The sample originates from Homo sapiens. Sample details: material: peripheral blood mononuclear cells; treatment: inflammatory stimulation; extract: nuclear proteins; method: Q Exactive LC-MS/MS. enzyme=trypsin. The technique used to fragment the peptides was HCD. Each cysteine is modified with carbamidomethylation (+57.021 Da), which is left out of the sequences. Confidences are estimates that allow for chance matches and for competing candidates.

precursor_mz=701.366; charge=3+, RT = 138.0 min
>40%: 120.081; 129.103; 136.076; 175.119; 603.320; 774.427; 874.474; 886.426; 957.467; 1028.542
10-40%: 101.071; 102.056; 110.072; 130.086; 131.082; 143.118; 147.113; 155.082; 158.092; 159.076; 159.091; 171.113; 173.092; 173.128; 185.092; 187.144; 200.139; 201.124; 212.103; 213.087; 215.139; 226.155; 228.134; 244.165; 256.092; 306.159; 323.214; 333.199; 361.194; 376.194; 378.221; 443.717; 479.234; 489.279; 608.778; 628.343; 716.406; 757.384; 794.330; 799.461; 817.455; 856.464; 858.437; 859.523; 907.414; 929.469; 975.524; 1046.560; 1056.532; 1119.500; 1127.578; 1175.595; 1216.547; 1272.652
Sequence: SAERALEEAVATGTLNLSNR
Conf.: 99%
Calculated mass: 2101.0764 Da
Intensity explained: 58%
Cleavages seen: 14 of 19
Source protein: Leucine-rich repeat and calponin homology domain-containing protein 4 (LRCH4, O75427)
Position in protein: 33-52
Taxon: Homo sapiens
Matched peaks:
* 102.056 = E immonium
* 131.082 = a2
* 143.118 = internal AV-CO
* 155.082 = internal AT-H2O
* 158.092 = y1-NH3
* 159.076 = b2
* 171.113 = internal AV
* 173.092 = internal AT
* 173.128 = internal LS-CO
* 175.119 = y1
* 187.144 = internal TL-CO
* 200.139 = internal LN-CO
* 201.124 = internal LS
* 215.139 = internal TL
* 228.134 = internal LN
* 306.159 = b6-NH3^2
* 376.194 = y3
* 443.717 = b8^2
* 479.234 = b9^2
* 489.279 = y4
* 603.320 = y5
* 628.343 = b6
* 716.406 = y6
* 757.384 = b7
* 817.455 = y7
* 856.464 = y8-H2O
* 858.437 = a8
* 874.474 = y8
* 886.426 = b8
* 929.469 = a9
* 957.467 = b9
* 975.524 = y9
* 1028.542 = y10-H2O
* 1046.560 = y10
* 1056.532 = b10
* 1127.578 = b11